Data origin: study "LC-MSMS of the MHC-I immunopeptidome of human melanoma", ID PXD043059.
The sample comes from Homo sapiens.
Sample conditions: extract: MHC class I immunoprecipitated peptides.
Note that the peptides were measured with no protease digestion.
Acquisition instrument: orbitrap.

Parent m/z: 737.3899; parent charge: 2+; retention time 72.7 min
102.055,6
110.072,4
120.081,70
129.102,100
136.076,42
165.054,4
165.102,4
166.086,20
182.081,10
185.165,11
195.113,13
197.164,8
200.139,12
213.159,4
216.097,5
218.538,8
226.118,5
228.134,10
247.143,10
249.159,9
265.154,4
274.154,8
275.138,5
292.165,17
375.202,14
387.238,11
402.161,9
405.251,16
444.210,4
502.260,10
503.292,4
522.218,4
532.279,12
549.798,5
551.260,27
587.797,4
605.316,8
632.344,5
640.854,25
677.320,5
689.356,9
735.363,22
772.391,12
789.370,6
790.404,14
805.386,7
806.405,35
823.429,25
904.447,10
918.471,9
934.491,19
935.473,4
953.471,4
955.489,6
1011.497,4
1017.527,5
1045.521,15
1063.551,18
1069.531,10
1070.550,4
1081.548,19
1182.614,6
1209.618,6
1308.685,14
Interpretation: KYINTDAKFQVF
Estimated probability: 99%
Competing matches: none in contention
Formula: C70H104N16O19; Monoisotopic mass: 1472.7664 Da; Precursor mass error: -0.8 ppm; Share of listed intensity explained: 54%; Backbone bonds with an ion: 9 of 11; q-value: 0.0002; Protein: Short transient receptor potential channel 4-associated protein (TRPC4AP, Q8TEL6); Position in protein: 602-613; Measured neutral mass: 1472.765 Da; Order not fixed by the main ion series: K1-Y2, T5-D6
Annotated peaks: {"166.09": "y(1)", "265.15": "y(2)", "955.49": "y(8)", "1069.53": "y(9)", "1182.61": "y(10)", "292.17": "b(2)", "405.25": "b(3)", "735.36": "b(6)", "806.41": "b(7)", "934.49": "b(8)", "1081.55": "b(9)", "1209.62": "b(10)", "605.32": "b(10)^2", "1308.69": "b(11)", "247.14": "y(2)-H2O", "375.20": "y(3)-H2O", "274.15": "b(2)-H2O", "275.14": "b(2)-NH3", "387.24": "b(3)-H2O", "502.26": "b(4)-NH3", "789.37": "b(7)-NH3", "1063.55": "b(9)-H2O", "532.28": "b(9)-H2O^2", "200.14": "internal-AK", "216.10": "internal-NT", "228.13": "internal-IN", "402.16": "internal-NTDA", "444.21": "internal-INTD", "120.08": "imm F", "136.08": "imm Y"}